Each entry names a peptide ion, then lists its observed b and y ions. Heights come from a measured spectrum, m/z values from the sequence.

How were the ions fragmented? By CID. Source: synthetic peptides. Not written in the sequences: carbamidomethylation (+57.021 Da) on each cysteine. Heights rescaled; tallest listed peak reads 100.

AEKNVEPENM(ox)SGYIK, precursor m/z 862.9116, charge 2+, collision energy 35
[260.197 2] [y2] / [329.182 3] [b3] / [414.700 2] [y7^2+] / [423.260 3] [y3] / [443.225 7] [b4] / [449.219 1] [b8^2+] / [479.221 1] [y8^2+] / [480.282 2] [y4] /
[506.241 1] [b9^2+] / [542.293 18] [b5] / [567.314 4] [y5] / [592.269 1] [y10^2+] / [651.785 2] [b12^2+] / [671.336 41] [b6] / [714.349 6] [y6] / [733.317 4] [b13^2+] /
[762.872 38] [y13^2+] / [768.389 1] [b7] / [789.859 3] [b14^2+] / [827.393 9] [y14^2+] / [828.392 16] [y7] / [897.431 5] [b8] / [957.435 3] [y8] / [1011.474 2] [b9] /
[1054.487 100] [y9] / [1158.510 3] [b10] / [1183.530 48] [y10] / [1245.542 1] [b11] / [1282.598 13] [y11] / [1396.641 16] [y12] / [1465.626 4] [b13] / [1578.710 3] [b14]

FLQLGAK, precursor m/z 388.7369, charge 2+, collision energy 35
[147.113 5] [y1] / [218.150 5] [y2] / [258.661 2] [y5^2+] / [261.160 35] [b2] / [275.171 12] [y3] / [315.203 1] [y6^2+] / [388.255 1] [y4] / [502.302 3] [b4] /
[516.314 100] [y5] / [559.324 1] [b5] / [629.398 10] [y6] / [630.361 5] [b6]

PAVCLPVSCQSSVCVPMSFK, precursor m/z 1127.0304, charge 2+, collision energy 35
[381.213 5] [y3] / [428.196 5] [b4] / [512.254 3] [y4] / [541.280 17] [b5] / [571.273 1] [y10^2+] / [609.307 83] [y5] / [635.302 1] [y11^2+] / [638.333 3] [b6] /
[708.375 9] [y6] / [715.317 1] [y12^2+] / [737.401 12] [b7] / [758.833 1] [y13^2+] / [808.367 1] [y14^2+] / [824.433 4] [b8] / [856.894 18] [y15^2+] / [868.406 31] [y7] /
[913.436 10] [y16^2+] / [967.474 11] [y8] / [984.464 6] [b9] / [993.451 7] [y17^2+] / [1042.985 6] [y18^2+] / [1054.506 14] [y9] / [1078.504 4] [y19^2+] / [1112.523 9] [b10] /
[1141.538 12] [y10] / [1199.555 8] [b11] / [1269.597 10] [y11] / [1286.587 4] [b12] / [1385.655 11] [b13] / [1429.627 12] [y12] / [1516.659 29] [y13] / [1545.686 7] [b14] /
[1615.728 4] [y14] / [1644.754 56] [b15] / [1712.781 100] [y15] / [1741.807 1] [b16] / [1825.865 11] [y16] / [1872.848 5] [b17] / [1959.880 3] [b18] / [1985.895 4] [y17]

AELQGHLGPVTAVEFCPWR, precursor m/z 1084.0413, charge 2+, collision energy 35
[361.198 1] [y2] / [442.230 1] [b4] / [452.238 1] [b9^2+] / [458.251 4] [y3] / [499.251 1] [b5] / [552.296 1] [b11^2+] / [583.277 1] [y9^2+] / [618.282 7] [y4] /
[636.310 14] [b6] / [637.349 2] [b13^2+] / [681.337 1] [y11^2+] / [709.848 2] [y12^2+] / [749.394 25] [b7] / [765.350 10] [y5] / [766.390 2] [y13^2+] / [775.404 1] [b15^2+] /
[806.416 18] [b8] / [834.919 11] [y14^2+] / [855.419 1] [b16^2+] / [863.430 9] [y15^2+] / [894.393 12] [y6] / [903.468 2] [b9] / [903.946 2] [b17^2+] / [927.459 6] [y16^2+] /
[984.001 35] [y17^2+] / [993.461 7] [y7] / [996.985 1] [b18^2+] / [1002.537 7] [b10] / [1048.523 3] [y18^2+] / [1064.498 6] [y8] / [1103.584 2] [b11] / [1165.546 15] [y9] /
[1174.621 3] [b12] / [1264.614 2] [y10] / [1273.690 8] [b13] / [1361.667 35] [y11] / [1402.733 9] [b14] / [1418.688 100] [y12] / [1531.773 31] [y13] / [1549.801 5] [b15] /
[1668.832 4] [y14] / [1709.832 5] [b16] / [1725.853 5] [y15] / [1853.911 1] [y16] / [1966.996 1] [y17] / [1992.964 2] [b18]

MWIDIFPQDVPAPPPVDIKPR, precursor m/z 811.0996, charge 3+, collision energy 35
[257.179 1] [y4^2+] / [272.172 1] [y2] / [318.127 9] [b2] / [364.227 1] [y6^2+] / [400.267 1] [y3] / [412.753 2] [y7^2+] / [431.211 3] [b3] / [461.279 3] [y8^2+] /
[509.806 14] [y9^2+] / [513.351 4] [y4] / [545.324 1] [y10^2+] / [546.238 6] [b4] / [593.851 8] [y11^2+] / [628.378 1] [y5] / [643.385 5] [y12^2+] / [659.322 7] [b5] /
[700.898 1] [y13^2+] / [727.446 1] [y6] / [806.391 1] [b6] / [824.499 2] [y7] / [886.988 47] [y16^2+] / [903.443 1] [b7] / [921.552 2] [y8] / [1018.604 6] [y9] /
[1031.502 1] [b8] / [1057.586 100] [y19^2+] / [1080.564 1] [b19^2+] / [1089.641 1] [y10] / [1146.529 2] [b9] / [1150.625 8] [y20^2+] / [1186.694 9] [y11] / [1245.597 4] [b10] /
[1285.763 1] [y12] / [1342.650 1] [b11] / [1400.790 1] [y13] / [1413.687 3] [b12] / [1510.740 1] [b13] / [1528.848 1] [y14] / [1607.793 1] [b14] / [1803.914 1] [b16] /
[1918.941 1] [b17]

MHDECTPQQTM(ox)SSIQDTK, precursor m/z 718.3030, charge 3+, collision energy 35
[246.127 1] [y4^2+] / [248.160 8] [y2] / [257.092 1] [b4^2+] / [269.107 4] [b2] / [337.107 2] [b5^2+] / [346.185 1] [y6^2+] / [363.187 15] [y3] / [384.134 2] [b3] /
[387.631 1] [b6^2+] / [389.701 1] [y7^2+] / [436.157 1] [b7^2+] / [463.218 4] [y8^2+] / [491.246 20] [y4] / [500.187 10] [b8^2+] / [513.176 4] [b4] / [513.742 15] [y9^2+] /
[564.216 18] [b9^2+] / [577.772 11] [y10^2+] / [604.330 10] [y5] / [614.740 24] [b10^2+] / [641.801 4] [y11^2+] / [673.207 16] [b5] / [688.257 28] [b11^2+] / [690.327 100] [y12^2+] /
[691.362 36] [y6] / [731.773 8] [b12^2+] / [740.851 12] [y13^2+] / [774.255 60] [b6] / [775.289 29] [b13^2+] / [778.394 38] [y7] / [820.866 2] [y14^2+] / [831.831 7] [b14^2+] /
[871.307 2] [b7] / [885.388 1] [y15^2+] / [895.861 27] [b15^2+] / [925.430 27] [y8] / [942.901 5] [y16^2+] / [953.374 27] [b16^2+] / [999.366 17] [b8] / [1003.898 15] [b17^2+] /
[1011.431 1] [y17^2+] / [1026.477 27] [y9] / [1127.424 8] [b9] / [1154.536 7] [y10] / [1228.472 2] [b10] / [1282.594 1] [y11] / [1375.508 1] [b11] / [1379.647 1] [y12] /
[1462.540 1] [b12] / [1549.572 1] [b13] / [1662.656 1] [b14]

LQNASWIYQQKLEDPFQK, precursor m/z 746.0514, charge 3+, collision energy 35
[211.624 1] [y3^2+] / [242.150 30] [b2] / [275.171 2] [y2] / [356.193 8] [b3] / [382.185 1] [y6^2+] / [422.240 1] [y3] / [427.230 12] [b4] / [438.727 1] [y7^2+] /
[502.774 5] [y8^2+] / [514.262 7] [b5] / [519.293 100] [y4] / [566.803 5] [y9^2+] / [634.320 10] [y5] / [700.341 6] [b6] / [712.364 43] [y11^2+] / [737.396 10] [b12^2+] /
[763.362 11] [y6] / [768.906 35] [y12^2+] / [813.425 7] [b7] / [859.431 91] [b14^2+] / [861.946 56] [y13^2+] / [876.446 10] [y7] / [940.981 80] [y15^2+] / [976.489 3] [b8] /
[981.491 3] [b16^2+] / [1004.541 3] [y8] / [1045.521 3] [b17^2+] / [1104.547 2] [b9] / [1132.600 2] [y9] / [1232.606 3] [b10] / [1260.658 1] [y10] / [1423.722 1] [y11] /
[1473.785 1] [b12]

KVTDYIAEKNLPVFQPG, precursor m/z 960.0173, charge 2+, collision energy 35
[301.151 1] [y3] / [329.218 1] [b3] / [444.245 5] [b4] / [448.219 1] [y4] / [500.285 1] [y9^2+] / [547.287 1] [y5] / [600.325 1] [y11^2+] / [607.309 2] [b5] /
[638.351 1] [b11^2+] / [644.340 14] [y6] / [656.867 1] [y12^2+] / [686.877 1] [b12^2+] / [720.393 10] [b6] / [736.411 3] [b13^2+] / [738.398 1] [y13^2+] / [757.424 2] [y7] /
[791.430 6] [b7] / [809.946 4] [b14^2+] / [846.436 1] [y15^2+] / [871.467 1] [y8] / [873.975 100] [b15^2+] / [920.472 11] [b8] / [922.501 6] [b16^2+] / [999.562 4] [y9] /
[1048.567 4] [b9] / [1128.605 3] [y10] / [1162.610 1] [b10] / [1199.642 6] [y11] / [1275.694 26] [b11] / [1312.726 2] [y12] / [1372.747 1] [b12] / [1471.816 7] [b13] /
[1475.789 5] [y13] / [1590.816 1] [y14] / [1618.884 7] [b14] / [1691.864 1] [y15] / [1746.943 1] [b15] / [1790.932 1] [y16]

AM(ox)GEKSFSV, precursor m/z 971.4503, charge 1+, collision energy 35
[276.101 1] [b3] / [352.187 1] [y3] / [405.144 28] [b4] / [439.219 1] [y4] / [533.239 21] [b5] / [567.314 37] [y5] / [620.271 35] [b6] / [696.356 7] [y6] /
[753.378 55] [y7] / [767.339 100] [b7] / [854.371 61] [b8] / [900.413 5] [y8]

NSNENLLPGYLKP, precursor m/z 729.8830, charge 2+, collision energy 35
[244.166 5] [y2] / [316.125 1] [b3] / [357.250 3] [y3] / [394.239 1] [y7^2+] / [445.168 3] [b4] / [450.781 1] [y8^2+] / [520.313 1] [y4] / [559.211 34] [b5] /
[572.324 1] [y10^2+] / [577.334 3] [y5] / [629.346 2] [y11^2+] / [672.295 23] [b6] / [672.351 23] [b12^2+] / [674.387 100] [y6] / [785.379 37] [b7] / [787.471 18] [y7] /
[882.432 1] [b8] / [900.555 3] [y8] / [939.453 1] [b9] / [1014.598 6] [y9] / [1102.516 6] [b10] / [1143.641 3] [y10] / [1215.600 18] [b11] / [1257.684 2] [y11] /
[1343.695 5] [b12] / [1344.716 3] [y12]